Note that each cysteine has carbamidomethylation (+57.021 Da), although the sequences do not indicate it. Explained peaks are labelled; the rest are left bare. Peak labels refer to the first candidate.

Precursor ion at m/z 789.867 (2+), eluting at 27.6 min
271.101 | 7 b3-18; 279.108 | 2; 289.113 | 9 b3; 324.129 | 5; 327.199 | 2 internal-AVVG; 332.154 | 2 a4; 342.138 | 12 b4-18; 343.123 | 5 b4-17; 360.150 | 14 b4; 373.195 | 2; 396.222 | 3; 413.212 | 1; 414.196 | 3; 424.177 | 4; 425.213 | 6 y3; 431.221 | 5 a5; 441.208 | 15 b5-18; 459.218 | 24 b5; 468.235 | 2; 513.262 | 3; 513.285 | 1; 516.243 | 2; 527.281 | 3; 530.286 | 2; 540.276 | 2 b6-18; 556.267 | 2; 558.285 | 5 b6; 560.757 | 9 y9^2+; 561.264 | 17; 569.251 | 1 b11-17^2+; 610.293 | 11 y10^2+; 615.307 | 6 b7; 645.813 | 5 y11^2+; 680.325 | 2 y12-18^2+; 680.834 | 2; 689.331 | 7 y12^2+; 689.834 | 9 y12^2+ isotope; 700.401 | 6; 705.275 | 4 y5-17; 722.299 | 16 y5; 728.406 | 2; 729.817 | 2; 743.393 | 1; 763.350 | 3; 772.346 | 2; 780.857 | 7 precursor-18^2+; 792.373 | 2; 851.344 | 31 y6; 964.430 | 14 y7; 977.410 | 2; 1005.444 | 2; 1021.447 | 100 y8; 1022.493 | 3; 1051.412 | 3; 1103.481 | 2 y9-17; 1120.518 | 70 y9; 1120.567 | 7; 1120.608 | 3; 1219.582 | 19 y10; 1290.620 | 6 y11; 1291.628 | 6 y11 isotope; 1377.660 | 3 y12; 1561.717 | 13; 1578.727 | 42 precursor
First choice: SNSAVVGIECHYSR
Conf.: 99%
Next best: nothing close
Calculated mass: 1577.7256 Da | Explained intensity: 82% | Backbone bonds with an ion: 9 of 13 | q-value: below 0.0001 | Order not fixed by the main ion series: S1-N2, C10-H11, Y12-R14

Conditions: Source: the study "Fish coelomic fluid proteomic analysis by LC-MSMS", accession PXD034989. Protein cleavage by trypsin. Spectra were acquired on timsTOF Pro.